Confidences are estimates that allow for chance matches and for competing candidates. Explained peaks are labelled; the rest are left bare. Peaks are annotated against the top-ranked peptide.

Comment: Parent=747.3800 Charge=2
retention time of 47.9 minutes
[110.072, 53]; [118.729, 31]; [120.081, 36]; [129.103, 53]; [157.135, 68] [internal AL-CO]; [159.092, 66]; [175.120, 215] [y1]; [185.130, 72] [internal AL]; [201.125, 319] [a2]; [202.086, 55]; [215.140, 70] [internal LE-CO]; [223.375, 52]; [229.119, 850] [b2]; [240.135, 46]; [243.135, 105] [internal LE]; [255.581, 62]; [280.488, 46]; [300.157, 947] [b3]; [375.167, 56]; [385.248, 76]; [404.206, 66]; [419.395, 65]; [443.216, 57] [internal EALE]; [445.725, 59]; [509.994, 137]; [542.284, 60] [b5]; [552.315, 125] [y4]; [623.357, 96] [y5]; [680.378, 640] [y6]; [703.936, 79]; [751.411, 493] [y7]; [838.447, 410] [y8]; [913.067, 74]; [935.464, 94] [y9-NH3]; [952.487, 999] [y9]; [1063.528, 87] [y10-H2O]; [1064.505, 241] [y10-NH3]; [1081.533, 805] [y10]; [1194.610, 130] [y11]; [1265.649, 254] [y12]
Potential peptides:
  VEALENSAGATYIR, probability 90%
Calculated monoisotopic mass: 1492.7522 Da; Precursor mass error: -4.5 ppm; Share of listed intensity explained: 87%; Order not fixed by the main ion series: V1-E2, T11-I13

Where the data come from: Taxon: Homo sapiens. MS2 fragmentation method: HCD.